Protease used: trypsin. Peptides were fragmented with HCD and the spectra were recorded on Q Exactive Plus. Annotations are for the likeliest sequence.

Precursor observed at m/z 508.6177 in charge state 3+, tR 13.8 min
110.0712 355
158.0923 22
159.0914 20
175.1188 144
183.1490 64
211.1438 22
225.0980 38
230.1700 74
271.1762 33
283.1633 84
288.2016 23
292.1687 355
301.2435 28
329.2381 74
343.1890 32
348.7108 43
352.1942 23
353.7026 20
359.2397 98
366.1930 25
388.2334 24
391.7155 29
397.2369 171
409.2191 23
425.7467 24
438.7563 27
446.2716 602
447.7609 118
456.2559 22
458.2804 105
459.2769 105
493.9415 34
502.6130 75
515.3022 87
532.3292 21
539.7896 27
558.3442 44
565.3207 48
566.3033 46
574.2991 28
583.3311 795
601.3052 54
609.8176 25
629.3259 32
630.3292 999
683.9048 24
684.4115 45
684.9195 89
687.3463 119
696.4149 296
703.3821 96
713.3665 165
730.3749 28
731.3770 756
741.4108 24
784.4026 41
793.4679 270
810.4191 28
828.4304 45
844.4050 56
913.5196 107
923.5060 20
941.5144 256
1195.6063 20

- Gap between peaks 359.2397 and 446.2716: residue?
  Observed difference: 87.0319. Matching residue: serine (S). Residue mass: 87.0320.

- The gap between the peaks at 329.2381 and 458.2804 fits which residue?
  The residue mass of glutamate (E) is 129.0426, which matches the gap of 129.0423.

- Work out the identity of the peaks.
  y1	175.1188
y2	288.2016
y3	359.2397
y4	446.2716
y5	583.3311
y5^2+	292.1687
y6	696.4149
y6^2+	348.7108
y7	793.4679
y7^2+	397.2369
y8^2+	447.7609
y11	1195.6063
b1	329.2381
b2	458.2804
b3	515.3022
b4	630.3292
b5	731.3770
b6	828.4304
b7	941.5144
b8^2+	539.7896
y1-NH3	158.0923
y2-NH3	271.1762
y5-H2O	565.3207
y5-NH3	566.3033
y5-H2O^2+	283.1633
y7-H2O^2+	388.2334
y8-H2O^2+	438.7563
b5-H2O	713.3665
b6-H2O	810.4191
b7-H2O	923.5060
b9-H2O^2+	574.2991
b10-H2O^2+	609.8176
a1	301.2435
a5	703.3821
a7	913.5196
prec-H2O^3+	502.6130
int. PL-CO	183.1490
int. PL	211.1438
int. HS	225.0980
int. LHSA	409.2191
H immonium	110.0712
intact tag	230.1700

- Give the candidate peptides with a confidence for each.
  [+229.1629]-VEGDTPLHSAIR
Confidence: confident, 99%

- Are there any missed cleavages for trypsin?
  None.

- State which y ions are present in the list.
  y1, y2, y3, y4, y5, y6, y7, y8 and y11.